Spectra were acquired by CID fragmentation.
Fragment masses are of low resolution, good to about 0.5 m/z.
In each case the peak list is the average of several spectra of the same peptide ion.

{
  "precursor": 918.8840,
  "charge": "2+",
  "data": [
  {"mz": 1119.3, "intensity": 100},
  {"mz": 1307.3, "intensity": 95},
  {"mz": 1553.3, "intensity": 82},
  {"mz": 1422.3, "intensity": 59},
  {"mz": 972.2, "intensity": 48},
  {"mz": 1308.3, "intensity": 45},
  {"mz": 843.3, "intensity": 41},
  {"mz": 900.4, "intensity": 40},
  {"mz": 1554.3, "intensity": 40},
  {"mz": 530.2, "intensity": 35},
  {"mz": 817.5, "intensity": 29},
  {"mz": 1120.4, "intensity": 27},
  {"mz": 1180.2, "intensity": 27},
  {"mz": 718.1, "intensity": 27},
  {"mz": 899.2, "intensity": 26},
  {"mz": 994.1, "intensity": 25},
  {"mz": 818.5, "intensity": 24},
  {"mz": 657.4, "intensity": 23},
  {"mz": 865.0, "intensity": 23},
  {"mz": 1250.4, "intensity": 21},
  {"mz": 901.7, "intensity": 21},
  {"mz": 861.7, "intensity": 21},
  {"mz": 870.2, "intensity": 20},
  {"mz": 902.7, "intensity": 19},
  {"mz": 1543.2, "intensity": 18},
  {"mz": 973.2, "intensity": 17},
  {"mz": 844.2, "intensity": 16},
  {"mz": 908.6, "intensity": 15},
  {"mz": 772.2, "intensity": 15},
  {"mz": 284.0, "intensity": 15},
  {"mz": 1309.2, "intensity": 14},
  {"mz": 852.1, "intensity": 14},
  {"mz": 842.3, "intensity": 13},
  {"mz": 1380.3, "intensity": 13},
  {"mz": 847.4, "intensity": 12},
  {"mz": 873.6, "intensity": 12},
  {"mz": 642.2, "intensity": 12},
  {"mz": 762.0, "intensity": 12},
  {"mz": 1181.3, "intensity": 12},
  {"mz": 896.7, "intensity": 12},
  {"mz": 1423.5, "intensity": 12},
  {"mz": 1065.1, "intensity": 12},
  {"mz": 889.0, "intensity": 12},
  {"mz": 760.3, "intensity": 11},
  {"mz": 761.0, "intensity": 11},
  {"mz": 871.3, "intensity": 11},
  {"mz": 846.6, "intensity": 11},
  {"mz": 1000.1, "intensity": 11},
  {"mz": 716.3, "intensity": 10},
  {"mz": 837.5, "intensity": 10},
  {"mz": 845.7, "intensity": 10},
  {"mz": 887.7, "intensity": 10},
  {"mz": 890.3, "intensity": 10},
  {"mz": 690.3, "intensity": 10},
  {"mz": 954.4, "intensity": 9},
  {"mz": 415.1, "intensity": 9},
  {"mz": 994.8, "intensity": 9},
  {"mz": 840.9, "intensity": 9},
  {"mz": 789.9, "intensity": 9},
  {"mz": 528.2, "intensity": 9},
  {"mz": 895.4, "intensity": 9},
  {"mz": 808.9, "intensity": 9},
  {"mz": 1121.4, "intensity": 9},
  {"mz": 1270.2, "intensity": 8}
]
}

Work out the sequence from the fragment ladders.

The precursor ion (m/z 918.8840, charge 2+) has a neutral mass of 1835.753 Da.

y ions: C-terminus first, starting mass water plus a proton (19.018):
y? 528.2: +509.2 = a gap of unknown composition
y? 772.2: +244.0 = a gap that fits D + E, or F + P, or L/I + M, or M(+15.99) + P (order open)
y? 843.3: +71.1 = A
y? 972.2: +128.9 = E
y? 1119.3: +147.1 = F
y? 1250.4: +131.1 = M
y? 1307.3: +56.9 = G
y? 1422.3: +115.0 = D
y? 1553.3: +131.0 = M
Mass difference, last y ion to MH+: 283.5 = a gap that fits P + W (order open)

b ions: N-terminus first, starting mass one proton (1.007):
b2 284.0: +283.0 = a gap that fits P + W (order open)
b3 415.1: +131.1 = M
b4 530.2: +115.1 = D
b6 718.1: +187.9 = a gap that fits G + M, or S + T (order open)
b7 865.0: +146.9 = F
b8 994.1: +129.1 = E
b9 1065.1: +71.0 = A
b10 1180.2: +115.1 = D
b12 1380.3: +200.1 = a gap that fits A + E, or C + P, or L/I + S, or T + V (order open)
b13 1543.2: +162.9 = Y
Subtracting water and the last b ion from MH+: 275.6 = a gap that fits F + K/Q, or K/Q + M(+15.99) (order open)

b 1180.2 plus y 528.2 differs from the neutral mass plus two protons by 129.4 = E
b 1380.3 plus y 528.2 differs from the neutral mass plus two protons by 70.7 = A

These steps get as far as (283.0 Da)MDGMFEADEAY(275.6 Da), leaving the gaps open.

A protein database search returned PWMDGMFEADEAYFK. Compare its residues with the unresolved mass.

The gap of 283.0 is PW, calculated 283.132.
The gap of 275.6 is FK, calculated 275.163.
Its calculated mass is 1835.753 Da, and the precursor gives 1835.753.

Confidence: 0.99
Interpreted peaks: 284.0 [b2], 415.1 [b3], 528.2 [y4], 530.2 [b4], 718.1 [b6], 772.2 [y6], 843.3 [y7], 844.2 [y7 13C], 865.0 [b7], 870.2 [y14 2+], 972.2 [y8], 973.2 [y8 13C], 994.1 [b8], 1065.1 [b9], 1119.3 [y9], 1120.4 [y9 13C], 1180.2 [b10], 1181.3 [b10 13C], 1250.4 [y10], 1307.3 [y11], 1308.3 [y11 13C], 1380.3 [b12], 1422.3 [y12], 1423.5 [y12 13C], 1543.2 [b13], 1553.3 [y13], 1554.3 [y13 13C]